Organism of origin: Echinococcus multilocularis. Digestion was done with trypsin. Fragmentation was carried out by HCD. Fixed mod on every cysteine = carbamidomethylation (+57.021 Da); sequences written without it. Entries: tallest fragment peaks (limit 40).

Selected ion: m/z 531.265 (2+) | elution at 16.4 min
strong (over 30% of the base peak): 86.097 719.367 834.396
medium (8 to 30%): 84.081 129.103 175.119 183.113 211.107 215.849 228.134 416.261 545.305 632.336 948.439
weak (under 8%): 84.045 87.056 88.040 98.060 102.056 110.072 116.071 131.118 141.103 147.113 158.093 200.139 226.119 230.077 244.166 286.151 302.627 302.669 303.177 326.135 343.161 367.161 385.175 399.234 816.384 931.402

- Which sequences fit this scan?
  LNDSSELQR (confidence 0.99)

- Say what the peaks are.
  y1+ 175.119, y2+ 303.177, y3+ 416.261, y4+ 545.305, y5+ 632.336, y6+ 719.367, y7+ 834.396, y8+ 948.439, b2+ 228.134, b3+ 343.161, y1-NH3+ 158.093, y2-NH3+ 286.151, y3-NH3+ 399.234, y7-H2O+ 816.384, b2-NH3+ 211.107, b3-NH3+ 326.135, a2+ 200.139, int(ND) 230.077, imm. E-H2O 84.045, imm. L/I 86.097, imm. N 87.056, imm. D 88.040, imm. E 102.056

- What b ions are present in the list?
  b2 and b3.

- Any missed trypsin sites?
  Zero.

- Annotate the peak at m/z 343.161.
  m/z 343.161 = b3+; the first 3 residues (LND), charge 1+.

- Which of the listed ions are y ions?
  y1, y2, y3, y4, y5, y6, y7 and y8.